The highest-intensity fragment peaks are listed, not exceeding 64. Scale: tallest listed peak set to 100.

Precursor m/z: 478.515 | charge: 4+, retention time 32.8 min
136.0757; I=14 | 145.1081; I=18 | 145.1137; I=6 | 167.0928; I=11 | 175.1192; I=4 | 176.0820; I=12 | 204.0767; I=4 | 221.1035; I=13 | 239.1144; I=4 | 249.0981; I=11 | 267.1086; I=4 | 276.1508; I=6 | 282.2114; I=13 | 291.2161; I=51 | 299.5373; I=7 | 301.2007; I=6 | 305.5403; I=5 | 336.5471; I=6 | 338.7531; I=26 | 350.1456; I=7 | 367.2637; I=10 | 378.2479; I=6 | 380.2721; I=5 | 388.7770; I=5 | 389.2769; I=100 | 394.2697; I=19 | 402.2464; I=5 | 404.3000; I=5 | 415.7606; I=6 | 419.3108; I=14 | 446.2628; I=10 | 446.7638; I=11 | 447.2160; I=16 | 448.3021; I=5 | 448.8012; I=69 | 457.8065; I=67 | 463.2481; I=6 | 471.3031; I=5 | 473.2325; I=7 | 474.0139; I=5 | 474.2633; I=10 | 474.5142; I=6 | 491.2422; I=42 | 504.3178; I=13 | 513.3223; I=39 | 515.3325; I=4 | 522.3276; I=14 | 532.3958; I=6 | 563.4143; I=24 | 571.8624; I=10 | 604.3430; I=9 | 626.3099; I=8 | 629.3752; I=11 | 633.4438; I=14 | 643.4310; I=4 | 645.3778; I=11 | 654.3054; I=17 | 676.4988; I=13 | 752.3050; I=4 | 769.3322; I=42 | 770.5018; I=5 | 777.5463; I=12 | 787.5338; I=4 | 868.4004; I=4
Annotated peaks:
- y1, 291.2161
- y2, 563.4143
- y2++, 282.2114
- y3, 676.4988
- y3++, 338.7531
- y4, 777.5463
- y4++, 389.2769
- y5++, 457.8065
- y5+++, 305.5403
- y6++, 522.3276
- y7++, 571.8624
- y8++, 629.3752
- b1, 276.1508
- b3, 491.2422
- b4, 654.3054
- b5, 769.3322
- b6, 868.4004
- y4-H2O++, 380.2721
- y5-H2O++, 448.8012
- y6-H2O++, 513.3223
- b3-H2O, 473.2325
- b5-NH3, 752.3050
- a3, 463.2481
- a4, 626.3099
- parent-H2O++++, 474.0139
- internal HT-H2O, 221.1035
- internal HT, 239.1144
- internal EH-H2O, 249.0981
- internal EH, 267.1086
- immonium Y, 136.0757
- intact tag, 145.1081
- parent-H2O++++ M+1, 474.2633
- parent-H2O++++ M+2, 474.5142
First choice: [iTRAQ4plex]-MTNYDVEHTIK[iTRAQ4plex]K[iTRAQ4plex]
Confidence in the match: 99%
Modified residues: an iTRAQ 4-plex tag on the N-terminus, an iTRAQ 4-plex tag on K11 and an iTRAQ 4-plex tag on K12
Chemical formula: C76[13C]9H139N20[15N]3O24S
Share of listed intensity explained: 73%
Backbone bonds with an ion: 10 of 11
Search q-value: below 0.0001
Species: Homo sapiens
Precursor neutral mass: 1910.031 Da
Residues the ladder does not order: T2-N3

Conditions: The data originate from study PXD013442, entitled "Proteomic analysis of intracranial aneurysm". Sample: Homo sapiens. Sample details: material: brain vessel tissue; groups in itraq mix: control and three intracranial aneurysm subgroups (pooled). Protein cleavage by trypsin. MS2 spectra: HCD, acquired on LTQ Orbitrap.